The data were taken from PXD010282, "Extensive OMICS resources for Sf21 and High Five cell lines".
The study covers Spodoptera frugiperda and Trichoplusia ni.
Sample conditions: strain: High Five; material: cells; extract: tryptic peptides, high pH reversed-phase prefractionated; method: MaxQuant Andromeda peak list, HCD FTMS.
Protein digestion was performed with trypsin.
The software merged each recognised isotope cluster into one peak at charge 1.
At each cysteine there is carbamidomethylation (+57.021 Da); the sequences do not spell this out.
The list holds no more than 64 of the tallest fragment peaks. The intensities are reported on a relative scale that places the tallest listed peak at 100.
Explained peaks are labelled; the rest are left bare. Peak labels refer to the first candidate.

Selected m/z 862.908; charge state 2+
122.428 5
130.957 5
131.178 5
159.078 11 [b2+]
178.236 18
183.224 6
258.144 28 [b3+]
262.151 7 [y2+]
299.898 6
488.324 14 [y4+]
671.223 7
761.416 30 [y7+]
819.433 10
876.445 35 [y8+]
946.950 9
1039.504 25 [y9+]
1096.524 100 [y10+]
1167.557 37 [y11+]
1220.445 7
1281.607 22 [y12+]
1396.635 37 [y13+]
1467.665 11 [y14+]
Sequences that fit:
* SAVADNAGYDSADLISR	0.99
Calculated mass: 1723.8013 Da
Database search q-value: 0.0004
Termini: one end was not made by the enzyme
Residues whose order the peaks leave open: S1-A2, S11-D13, S16-R17